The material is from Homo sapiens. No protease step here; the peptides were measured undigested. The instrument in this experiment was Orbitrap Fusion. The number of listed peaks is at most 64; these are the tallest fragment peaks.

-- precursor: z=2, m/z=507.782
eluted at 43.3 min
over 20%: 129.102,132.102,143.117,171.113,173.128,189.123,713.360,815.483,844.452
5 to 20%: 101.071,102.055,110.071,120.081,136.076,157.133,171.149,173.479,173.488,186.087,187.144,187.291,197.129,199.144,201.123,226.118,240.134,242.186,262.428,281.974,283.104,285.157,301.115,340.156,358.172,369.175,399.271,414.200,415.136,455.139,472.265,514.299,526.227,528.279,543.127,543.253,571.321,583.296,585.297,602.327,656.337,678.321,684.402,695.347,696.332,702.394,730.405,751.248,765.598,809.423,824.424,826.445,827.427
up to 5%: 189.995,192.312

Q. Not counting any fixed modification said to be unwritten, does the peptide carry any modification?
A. The answer is no.

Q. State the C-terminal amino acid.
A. Leucine or isoleucine, symbol L/I.

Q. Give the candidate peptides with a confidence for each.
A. GLNKDGQLGL (very strong, 99%)

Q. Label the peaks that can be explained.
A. 132.102 is y1, 189.123 is y2, 730.405 is y7, 844.452 is y8, 171.113 is b2, 285.157 is b3, 528.279 is b5, 585.297 is b6, 713.360 is b7, 826.445 is b8, 827.427 is y8-NH3, 695.347 is b7-H2O, 696.332 is b7-NH3, 809.423 is b8-NH3, 143.117 is a2, 186.087 is internal GQ, 301.115 is internal DGQ, 358.172 is internal NKD, 414.200 is internal DGQL, 101.071 is Q immonium

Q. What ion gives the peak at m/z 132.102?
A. At m/z 132.102 the ion is y1, which denotes the last residue (L), charge 1+.

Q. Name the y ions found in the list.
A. y1, y2, y7 and y8.